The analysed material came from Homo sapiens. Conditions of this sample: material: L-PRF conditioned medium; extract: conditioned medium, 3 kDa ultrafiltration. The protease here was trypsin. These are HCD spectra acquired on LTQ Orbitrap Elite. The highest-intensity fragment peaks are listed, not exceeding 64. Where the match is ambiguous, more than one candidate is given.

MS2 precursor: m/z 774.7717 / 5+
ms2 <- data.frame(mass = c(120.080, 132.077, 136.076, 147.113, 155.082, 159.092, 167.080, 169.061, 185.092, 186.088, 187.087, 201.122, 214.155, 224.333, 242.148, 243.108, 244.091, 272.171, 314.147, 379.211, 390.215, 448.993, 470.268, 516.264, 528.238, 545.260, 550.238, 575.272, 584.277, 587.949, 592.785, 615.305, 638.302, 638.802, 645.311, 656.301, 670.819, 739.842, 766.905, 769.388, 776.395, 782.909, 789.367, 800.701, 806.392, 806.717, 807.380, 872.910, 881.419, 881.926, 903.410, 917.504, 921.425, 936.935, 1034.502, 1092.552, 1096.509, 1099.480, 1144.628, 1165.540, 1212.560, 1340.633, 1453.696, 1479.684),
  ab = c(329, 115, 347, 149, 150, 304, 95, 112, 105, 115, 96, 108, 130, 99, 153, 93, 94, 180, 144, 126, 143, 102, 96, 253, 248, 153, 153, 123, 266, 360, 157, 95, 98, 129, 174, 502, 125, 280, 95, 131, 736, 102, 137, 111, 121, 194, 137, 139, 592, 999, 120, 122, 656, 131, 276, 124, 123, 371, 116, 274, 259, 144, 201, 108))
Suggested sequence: VTHPGYDTGNGIQLPGTSGQQPSVGQQMIFEEHGFR, 0.90
Modifications: none; Molecular formula: C168H253N49O55S; Matched intensity: 62%; Bonds covered: 14 of 35; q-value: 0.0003; Stretches of unproven order: V1-T2, H3-G11, P15-Q21, P22-S23, G25-Q27, F30-E31, G34-R36
Peak assignments: y15^2 13C = 881.926; y7 = 921.425; y15^2 = 881.419; b11 = 1099.480; y15^3 = 587.949; imm Y = 136.076; imm F = 120.080; y12^2 = 739.842; y8 = 1034.502; y9 = 1165.540; b12 = 1212.560; y4 = 516.264; int PGTSGQ = 528.238; b14 = 1453.696; y5 = 645.311; int IQ = 242.148; b11^2 = 550.238; int PG = 155.082; int GQQ = 314.147; b13 = 1340.633; y15-NH3^2 = 872.910; y13^2 = 789.367; y16-NH3^2 = 936.935; int IQ-CO = 214.155; y10-NH3^2 = 638.802; y3 = 379.211; b13^2 = 670.819; y22^3 = 806.392; y7-H2O = 903.410; int GQ = 186.088; b2 = 201.122; int PS = 185.092; y10-H2O^2 = 638.302; int PS-H2O = 167.080